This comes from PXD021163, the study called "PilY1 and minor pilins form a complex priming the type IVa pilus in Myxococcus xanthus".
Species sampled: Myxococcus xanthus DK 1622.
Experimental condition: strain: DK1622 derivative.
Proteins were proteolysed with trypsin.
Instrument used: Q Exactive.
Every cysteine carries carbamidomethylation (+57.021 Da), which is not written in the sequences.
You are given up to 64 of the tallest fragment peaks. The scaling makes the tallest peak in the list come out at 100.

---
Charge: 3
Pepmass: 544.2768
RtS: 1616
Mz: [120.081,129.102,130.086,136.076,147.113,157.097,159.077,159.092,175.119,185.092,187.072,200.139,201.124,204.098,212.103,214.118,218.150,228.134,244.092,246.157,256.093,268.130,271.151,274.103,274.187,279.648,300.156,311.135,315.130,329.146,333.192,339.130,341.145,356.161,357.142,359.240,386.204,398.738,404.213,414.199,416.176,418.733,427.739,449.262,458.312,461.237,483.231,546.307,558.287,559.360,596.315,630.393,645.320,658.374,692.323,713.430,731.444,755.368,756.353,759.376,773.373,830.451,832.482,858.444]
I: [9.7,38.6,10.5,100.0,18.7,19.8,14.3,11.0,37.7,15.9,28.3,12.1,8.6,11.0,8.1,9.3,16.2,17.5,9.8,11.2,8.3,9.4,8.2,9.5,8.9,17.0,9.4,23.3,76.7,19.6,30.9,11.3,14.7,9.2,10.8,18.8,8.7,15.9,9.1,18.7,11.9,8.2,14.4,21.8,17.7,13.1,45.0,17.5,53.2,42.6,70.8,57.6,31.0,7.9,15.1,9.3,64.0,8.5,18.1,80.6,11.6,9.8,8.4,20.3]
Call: NRPDIYVQSPGGEAK
How sure: 0.99
Other possibilities: none found
Modifications: none; Calculated mass: 1629.8111 Da; Error: -1.5 ppm; Share of listed intensity explained: 51%; Bonds covered: 11 of 14; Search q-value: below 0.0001; From protein: Tol-Pal system protein TolB (tolB, Q1D0D0); Observed mass: 1629.809 Da
Fragment annotation: 136.076 is imm(Y); 759.376 is b6; 315.130 is internal-GGEA; 596.315 is b5; 558.287 is y6; 483.231 is b4; 129.102 is y1-H2O; 645.320 is y7; 858.444 is b7; 147.113 is y1; 756.353 is y8-NH3; 279.648 is y6 2+; 218.150 is y2; 341.145 is internal-PGGE; 461.237 is y5; 200.139 is y2-H2O; 773.373 is y8; 130.086 is y1-NH3; 244.092 is internal-GGE; 830.451 is a7; 404.213 is y4; 386.204 is y4-H2O; 201.124 is y2-NH3; 755.368 is y8-H2O; 271.151 is b2; 212.103 is internal-PGG